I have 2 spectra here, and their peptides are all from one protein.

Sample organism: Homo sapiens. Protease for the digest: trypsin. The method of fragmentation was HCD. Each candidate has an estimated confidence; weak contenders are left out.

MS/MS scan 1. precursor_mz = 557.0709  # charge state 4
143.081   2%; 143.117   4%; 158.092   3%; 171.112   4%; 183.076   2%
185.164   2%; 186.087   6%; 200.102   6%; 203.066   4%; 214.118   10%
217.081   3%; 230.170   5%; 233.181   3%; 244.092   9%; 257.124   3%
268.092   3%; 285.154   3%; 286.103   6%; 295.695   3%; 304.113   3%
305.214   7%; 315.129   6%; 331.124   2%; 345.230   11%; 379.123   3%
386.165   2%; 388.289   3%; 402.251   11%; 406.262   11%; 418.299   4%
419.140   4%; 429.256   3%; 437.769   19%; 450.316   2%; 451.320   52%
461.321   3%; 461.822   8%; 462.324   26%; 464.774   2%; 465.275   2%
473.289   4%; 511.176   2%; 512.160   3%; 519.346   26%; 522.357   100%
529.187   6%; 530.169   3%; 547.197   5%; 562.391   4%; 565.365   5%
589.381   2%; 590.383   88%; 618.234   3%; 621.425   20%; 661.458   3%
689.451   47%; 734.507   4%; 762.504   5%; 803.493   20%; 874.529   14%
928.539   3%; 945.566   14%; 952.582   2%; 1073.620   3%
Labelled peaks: 451.320 (y1 +K(tmtpro)), 522.357 (y2 +A), 621.425 (y3 +V), 734.507 (y4 +L), 406.262 (b1 +(tmtpro)-T), 519.346 (b2 +L), 590.383 (b3 +A), 689.451 (b4 +V), 803.493 (b5 +N), 874.529 (b6 +A), 945.566 (b7 +A), 1073.620 (b8 +Q), 928.539 (b7-NH3), 562.391 (a3), 661.458 (a4), 143.081 (int. AA), 143.117 (int. AV-CO), 158.092 (int. NA-CO), 171.112 (int. AV), 186.087 (int. NA), 200.102 (int. AQ), 203.066 (int. DS), 214.118 (int. VN), 217.081 (int. TD), 244.092 (int. QD), 257.124 (int. NAA), 285.154 (int. AVN), 286.103 (int. DST-H2O), 304.113 (int. DST), 315.129 (int. AQD), 331.124 (int. QDS), 386.165 (int. AAQD), 419.140 (int. DSTD), 305.214 (tag ion)
What it could be: {"(tmtpro)-TLAVNAAQDSTDLVAK(tmtpro)": 0.99}

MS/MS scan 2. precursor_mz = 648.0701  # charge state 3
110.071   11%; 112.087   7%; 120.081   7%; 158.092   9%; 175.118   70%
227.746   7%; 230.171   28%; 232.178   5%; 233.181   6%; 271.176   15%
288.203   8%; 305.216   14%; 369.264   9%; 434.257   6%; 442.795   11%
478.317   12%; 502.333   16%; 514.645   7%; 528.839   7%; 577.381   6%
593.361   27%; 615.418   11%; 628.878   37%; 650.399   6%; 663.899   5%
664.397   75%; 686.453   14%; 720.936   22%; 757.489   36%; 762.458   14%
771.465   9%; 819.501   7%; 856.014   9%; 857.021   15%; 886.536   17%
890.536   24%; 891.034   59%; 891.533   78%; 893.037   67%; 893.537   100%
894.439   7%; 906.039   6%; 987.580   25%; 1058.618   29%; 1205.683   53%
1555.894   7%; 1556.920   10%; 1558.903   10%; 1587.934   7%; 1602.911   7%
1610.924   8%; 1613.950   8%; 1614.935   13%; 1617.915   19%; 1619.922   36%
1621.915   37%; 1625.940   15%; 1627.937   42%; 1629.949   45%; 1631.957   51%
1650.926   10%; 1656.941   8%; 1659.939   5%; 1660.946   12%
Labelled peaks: 175.118 (y1 +R), 288.203 (y2 +L), 502.333 (y4 +TI), 615.418 (y5 +I), 686.453 (y6 +A), 757.489 (y7 +A), 886.536 (y8 +E), 987.580 (y9 +T), 1058.618 (y10 +A), 1205.683 (y11 +F), 369.264 (b1 2+ +(tmtpro)-K(tmtpro)), 442.795 (b2 2+ +F), 478.317 (b3 2+ +A), 528.839 (b4 2+ +T), 593.361 (b5 2+ +E), 628.878 (b6 2+ +A), 664.397 (b7 2+ +A), 720.936 (b8 2+ +I), 771.465 (b9 2+ +T), 158.092 (y1-NH3), 271.176 (y2-NH3), 762.458 (b9-H2O 2+), 819.501 (b10-NH3 2+), 112.087 (imm R-NH3), 120.081 (imm F), 305.216 (tag ion)
What it could be: {"(tmtpro)-K(tmtpro)FATEAAITILR": 0.99}

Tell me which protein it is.
T-complex protein 1 subunit alpha (TCP1, P17987).

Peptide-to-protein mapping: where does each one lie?
TLAVNAAQDSTDLVAK (451-466), KFATEAAITILR (515-526).

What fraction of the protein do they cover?
Residues covered: 28; residues in the protein: 556; coverage: 5%.